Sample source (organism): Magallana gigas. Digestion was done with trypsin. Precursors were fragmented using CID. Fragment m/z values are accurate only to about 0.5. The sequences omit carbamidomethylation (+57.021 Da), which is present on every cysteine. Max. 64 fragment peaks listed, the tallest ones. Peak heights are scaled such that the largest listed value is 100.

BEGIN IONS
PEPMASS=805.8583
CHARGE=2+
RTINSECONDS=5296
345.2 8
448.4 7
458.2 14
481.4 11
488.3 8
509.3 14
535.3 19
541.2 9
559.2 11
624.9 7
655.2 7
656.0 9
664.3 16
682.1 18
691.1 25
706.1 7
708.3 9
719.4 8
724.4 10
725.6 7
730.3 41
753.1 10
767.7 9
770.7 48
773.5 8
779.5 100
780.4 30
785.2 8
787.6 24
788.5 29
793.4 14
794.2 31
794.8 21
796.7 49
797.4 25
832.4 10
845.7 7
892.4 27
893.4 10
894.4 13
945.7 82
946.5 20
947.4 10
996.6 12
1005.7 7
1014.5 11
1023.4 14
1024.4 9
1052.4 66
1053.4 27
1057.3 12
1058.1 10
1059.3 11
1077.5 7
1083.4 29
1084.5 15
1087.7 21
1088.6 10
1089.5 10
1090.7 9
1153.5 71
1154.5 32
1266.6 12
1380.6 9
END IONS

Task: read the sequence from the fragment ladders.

The precursor's neutral mass is 1609.702 Da, given m/z 805.8583 and charge 2+.

Beginning at water plus a proton (19.018), read the y ions from the C-terminus:
y 448.4: +429.4 = a gap, not read here
y 535.3: +86.9 = S
y 664.3: +129.0 = E
y 779.5: +115.2 = D
y 892.4: +112.9 = L/I
y 1052.4: +160.0 = C(+57.02)
y 1153.5: +101.1 = T
y 1266.6: +113.1 = L/I
y 1380.6: +114.0 = N
Last y ion to whole peptide (MH+): 230.1 = a gap, perhaps D + D, or E + T, or M + V

b series, reading in from the N-terminus, initial value a proton (1.007):
b 345.2: +344.2 = a gap, not read here
b 458.2: +113.0 = L/I
b 559.2: +101.0 = T
b 719.4: +160.2 = C(+57.02)
b 832.4: +113.0 = L/I

Result: [230.1 Da]NLTCLDES[429.4 Da], incomplete where a mass is shown. L stands for leucine or isoleucine, which have the same mass.

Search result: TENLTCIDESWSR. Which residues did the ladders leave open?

230.1 = TE (calculated 230.090)
429.4 = WSR (calculated 429.212)
Whole peptide: calculated 1609.704 Da, measured 1609.702.

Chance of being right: 99%
Identified fragments:
345.2 → b3
448.4 → y3
458.2 → b4
535.3 → y4
541.2 → b5-H2O
559.2 → b5
624.9 → y10-H2O^2
664.3 → y5
691.1 → y11^2
719.4 → b6
779.5 → y6
780.4 → y6 13C
796.7 → precursor-H2O^2
832.4 → b7
892.4 → y7
893.4 → y7 13C
1052.4 → y8
1053.4 → y8 13C
1153.5 → y9
1154.5 → y9 13C
1266.6 → y10
1380.6 → y11